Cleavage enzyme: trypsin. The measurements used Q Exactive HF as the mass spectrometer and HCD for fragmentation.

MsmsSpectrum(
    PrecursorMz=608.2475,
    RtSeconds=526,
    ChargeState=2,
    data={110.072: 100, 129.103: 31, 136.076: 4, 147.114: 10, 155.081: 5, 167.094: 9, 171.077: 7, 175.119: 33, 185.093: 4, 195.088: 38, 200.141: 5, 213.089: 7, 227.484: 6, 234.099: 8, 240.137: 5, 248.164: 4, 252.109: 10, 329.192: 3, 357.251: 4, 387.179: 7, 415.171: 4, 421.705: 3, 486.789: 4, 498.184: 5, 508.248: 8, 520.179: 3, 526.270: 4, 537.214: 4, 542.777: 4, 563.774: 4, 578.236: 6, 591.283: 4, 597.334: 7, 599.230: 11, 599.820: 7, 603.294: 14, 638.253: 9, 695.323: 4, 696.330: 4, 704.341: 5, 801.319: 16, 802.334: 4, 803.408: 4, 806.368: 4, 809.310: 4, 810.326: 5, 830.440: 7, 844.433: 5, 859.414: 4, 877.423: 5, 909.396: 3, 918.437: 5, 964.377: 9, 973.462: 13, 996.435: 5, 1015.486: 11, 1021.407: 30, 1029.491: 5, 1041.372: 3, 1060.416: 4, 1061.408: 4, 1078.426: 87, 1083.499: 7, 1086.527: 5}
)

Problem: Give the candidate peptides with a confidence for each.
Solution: HGGYYTC[+57.0215]SDR (confident, 99%)

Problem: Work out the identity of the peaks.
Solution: 110.072 imm. H, 136.076 imm. Y, 167.094 a2, 175.119 y1, 195.088 b2, 234.099 b3-H2O, 252.109 b3, 387.179 a4, 415.171 b4, 520.179 y4-NH3, 537.214 y4, 578.236 b5, 638.253 y5, 801.319 y6, 964.377 y7, 1021.407 y8, 1041.372 b9, 1060.416 y9-H2O, 1061.408 y9-NH3, 1078.426 y9

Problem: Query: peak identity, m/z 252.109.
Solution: m/z 252.109 is assigned as b3, that is, the first 3 residues (HGG), charge 1+.